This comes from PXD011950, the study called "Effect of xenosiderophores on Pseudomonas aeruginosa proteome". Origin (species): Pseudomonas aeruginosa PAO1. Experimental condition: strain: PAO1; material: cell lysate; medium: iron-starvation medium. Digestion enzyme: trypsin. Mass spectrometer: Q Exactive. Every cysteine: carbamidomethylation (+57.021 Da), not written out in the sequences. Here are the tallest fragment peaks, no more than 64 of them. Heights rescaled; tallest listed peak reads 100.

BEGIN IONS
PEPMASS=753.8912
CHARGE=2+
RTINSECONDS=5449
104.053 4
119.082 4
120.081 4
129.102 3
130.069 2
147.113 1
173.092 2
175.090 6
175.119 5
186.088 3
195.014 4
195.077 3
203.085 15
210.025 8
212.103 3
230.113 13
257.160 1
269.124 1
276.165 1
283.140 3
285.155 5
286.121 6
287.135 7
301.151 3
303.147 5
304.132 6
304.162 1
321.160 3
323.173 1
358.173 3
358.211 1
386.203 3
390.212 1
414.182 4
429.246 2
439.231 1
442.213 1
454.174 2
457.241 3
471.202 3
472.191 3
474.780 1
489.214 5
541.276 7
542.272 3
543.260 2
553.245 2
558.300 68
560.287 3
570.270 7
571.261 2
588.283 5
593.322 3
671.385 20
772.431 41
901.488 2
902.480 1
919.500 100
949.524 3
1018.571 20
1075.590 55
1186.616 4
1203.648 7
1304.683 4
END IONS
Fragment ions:
  175.119 y1+
  276.165 y2+
  390.212 y3+
  558.300 y5+
  671.385 y6+
  772.431 y7+
  919.500 y8+
  1018.571 y9+
  1075.590 y10+
  1203.648 y11+
  1304.683 y12+
  203.085 b2+
  304.132 b3+
  489.214 b5+
  588.283 b6+
  541.276 y5-NH3+
  901.488 y8-H2O+
  902.480 y8-NH3+
  1186.616 y11-NH3+
  593.322 y11-H2O++
  286.121 b3-H2O+
  414.182 b4-H2O+
  471.202 b5-H2O+
  472.191 b5-NH3+
  570.270 b6-H2O+
  571.261 b6-NH3+
  175.090 a2+
  560.287 a6+
  173.092 int AT
  186.088 int QG
  212.103 int TQ-H2O
  230.113 int TQ
  269.124 int TQG-H2O
  283.140 int PAN
  285.155 int QGV
  287.135 int TQG
  301.151 int ATQ
  358.173 int ATQG
  386.203 int TQGV
  104.053 M immonium
  120.081 F immonium
Top hit: MATQGVFTLPANTR (high)
Modifications: none
Chemical formula: C65H107N19O20S
Calculated mass: 1505.7660 Da
Matched intensity: 88%
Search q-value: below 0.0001
Protein: Fucose-binding lectin PA-IIL (lecB, Q9HYN5)
Residues: 1-14
Organism: Pseudomonas aeruginosa
Stretches of unproven order: M1-A2, P10-A11